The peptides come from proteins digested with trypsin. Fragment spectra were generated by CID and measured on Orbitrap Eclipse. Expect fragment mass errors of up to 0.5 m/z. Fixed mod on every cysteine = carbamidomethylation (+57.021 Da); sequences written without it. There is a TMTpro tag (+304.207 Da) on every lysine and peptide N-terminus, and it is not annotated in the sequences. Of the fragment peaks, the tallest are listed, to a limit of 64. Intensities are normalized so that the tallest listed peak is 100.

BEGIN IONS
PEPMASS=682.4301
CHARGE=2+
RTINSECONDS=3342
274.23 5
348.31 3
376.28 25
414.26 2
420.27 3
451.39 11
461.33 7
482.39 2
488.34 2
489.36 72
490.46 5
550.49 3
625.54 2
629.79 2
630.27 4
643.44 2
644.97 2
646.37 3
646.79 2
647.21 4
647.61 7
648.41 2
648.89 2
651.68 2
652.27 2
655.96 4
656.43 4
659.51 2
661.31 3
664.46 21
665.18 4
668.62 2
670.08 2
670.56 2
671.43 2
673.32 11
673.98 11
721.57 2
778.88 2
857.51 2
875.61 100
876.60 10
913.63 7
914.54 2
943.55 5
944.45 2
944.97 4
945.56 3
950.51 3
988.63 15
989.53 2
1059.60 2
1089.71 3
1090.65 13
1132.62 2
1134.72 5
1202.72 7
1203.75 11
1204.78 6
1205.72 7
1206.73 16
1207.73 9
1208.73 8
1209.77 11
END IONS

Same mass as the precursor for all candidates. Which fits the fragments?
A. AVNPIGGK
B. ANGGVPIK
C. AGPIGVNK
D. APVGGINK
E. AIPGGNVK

E, that is, AIPGGNVK.

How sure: 0.99
Ions assigned:
a1: 348.31
b1: 376.28
y1: 451.39
a2: 461.33
b2: 489.36
b2 M+1: 490.46
y2: 550.49
b4: 643.44
y3-H2O: 646.37
y3: 664.46
p-H2O(2+): 673.32
y4: 721.57
y6-H2O: 857.51
y6: 875.61
y6 M+1: 876.60
b7: 913.63
b7 M+1: 914.54
y7: 988.63
y7 M+1: 989.53